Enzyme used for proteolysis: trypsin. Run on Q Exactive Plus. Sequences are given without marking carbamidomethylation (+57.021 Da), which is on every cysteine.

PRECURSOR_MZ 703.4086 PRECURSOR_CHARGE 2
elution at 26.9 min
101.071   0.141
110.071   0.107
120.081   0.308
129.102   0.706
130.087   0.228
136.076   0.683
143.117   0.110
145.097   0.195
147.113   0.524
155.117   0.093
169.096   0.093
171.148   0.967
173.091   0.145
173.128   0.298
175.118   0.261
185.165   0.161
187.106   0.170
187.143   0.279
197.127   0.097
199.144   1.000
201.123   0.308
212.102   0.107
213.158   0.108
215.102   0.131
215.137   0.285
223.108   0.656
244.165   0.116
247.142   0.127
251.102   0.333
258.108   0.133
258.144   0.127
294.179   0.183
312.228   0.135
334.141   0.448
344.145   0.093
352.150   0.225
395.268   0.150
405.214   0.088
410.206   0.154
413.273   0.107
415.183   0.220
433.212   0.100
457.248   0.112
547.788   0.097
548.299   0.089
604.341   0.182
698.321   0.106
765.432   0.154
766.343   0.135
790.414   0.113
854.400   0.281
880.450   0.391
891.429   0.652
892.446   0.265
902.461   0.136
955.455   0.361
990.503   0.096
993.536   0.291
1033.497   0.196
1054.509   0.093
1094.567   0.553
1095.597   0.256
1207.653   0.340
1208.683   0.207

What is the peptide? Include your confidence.
VVITIDNQTFKK
Confidence in the match: high, 99%
Not ruled out: none in contention

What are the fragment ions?
ion	m/z
Imm-Q	101.071
Imm-F	120.081
y1-H2O	129.102
y1-NH3	130.087
y1	147.113
a2	171.148
b2	199.144
b3	312.228
b4-H2O	395.268
b4	413.273
y9^2	547.788
y10^2	604.341
y6	765.432
y7	880.450
y8	993.536
y9	1094.567
y10	1207.653

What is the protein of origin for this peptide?
Patellin-2 (PATL2, Q56ZI2), residues 661 to 672 (shared; other genes: 4).

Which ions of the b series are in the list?
b2, b3 and b4.